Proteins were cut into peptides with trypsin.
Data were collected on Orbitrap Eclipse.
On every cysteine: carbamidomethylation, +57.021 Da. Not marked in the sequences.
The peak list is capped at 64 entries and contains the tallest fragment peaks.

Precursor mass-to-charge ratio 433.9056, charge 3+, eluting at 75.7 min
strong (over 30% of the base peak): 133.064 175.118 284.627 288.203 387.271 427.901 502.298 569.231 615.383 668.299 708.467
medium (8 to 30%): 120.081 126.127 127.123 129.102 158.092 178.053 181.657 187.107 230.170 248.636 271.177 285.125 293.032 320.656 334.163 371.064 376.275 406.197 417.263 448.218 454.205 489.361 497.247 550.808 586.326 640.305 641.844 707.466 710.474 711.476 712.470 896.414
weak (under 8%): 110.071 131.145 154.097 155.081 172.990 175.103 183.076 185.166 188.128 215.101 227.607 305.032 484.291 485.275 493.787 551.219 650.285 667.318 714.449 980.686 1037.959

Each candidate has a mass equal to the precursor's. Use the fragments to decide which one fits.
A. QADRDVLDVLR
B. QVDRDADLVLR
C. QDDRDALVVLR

Answer: A (QADRDVLDVLR). The b and y ions that match come to 8 for A, 5 for B and 4 for C.

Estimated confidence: confident, 99%
Peak identities: {"y1-NH3": 158.092, "y1": 175.118, "b2-NH3": 183.076, "int. DV-CO": 187.107, "int. DV": 215.101, "b4-NH3^2": 227.607, "y2-NH3": 271.177, "b5-H2O^2": 284.627, "y2": 288.203, "b6-H2O^2": 334.163, "y3": 387.271, "precursor-H2O^3": 427.901, "b8-H2O^2": 448.218, "b4-NH3": 454.205, "y4-H2O": 484.291, "y4-NH3": 485.275, "y4": 502.298, "y9^2": 550.808, "b5-NH3": 569.231, "y10^2": 586.326, "y5": 615.383, "b6-H2O": 667.318, "b6-NH3": 668.299, "y6": 714.449, "b8-NH3": 896.414}